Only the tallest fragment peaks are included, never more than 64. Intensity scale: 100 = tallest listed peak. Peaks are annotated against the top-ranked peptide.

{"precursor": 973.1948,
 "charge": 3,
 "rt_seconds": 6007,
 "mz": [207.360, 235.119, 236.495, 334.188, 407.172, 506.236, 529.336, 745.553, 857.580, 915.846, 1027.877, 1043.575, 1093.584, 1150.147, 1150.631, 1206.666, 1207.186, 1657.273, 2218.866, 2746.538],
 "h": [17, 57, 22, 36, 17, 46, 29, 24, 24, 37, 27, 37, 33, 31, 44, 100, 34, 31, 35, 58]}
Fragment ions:
529.336,y5
1093.584,y21^2+
1150.147,y22^2+
1206.666,y23^2+
915.846,y26^3+
407.172,b4
506.236,b5
334.188,int(PHV)
Best hit: GDPHVLLTTSAGNIELELNSQKAPVSVK (60%)

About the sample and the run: Sample organism: Salmonella enterica subsp. enterica serovar Typhimurium str. 14028S. Sample conditions: strain: 14028s (NCTC 12023); genotype: wild type; material: whole cell lysate; treatment: growth temperature 20 °C; medium: LB medium. Cleavage enzyme: trypsin. Instrument for these spectra: Q Exactive.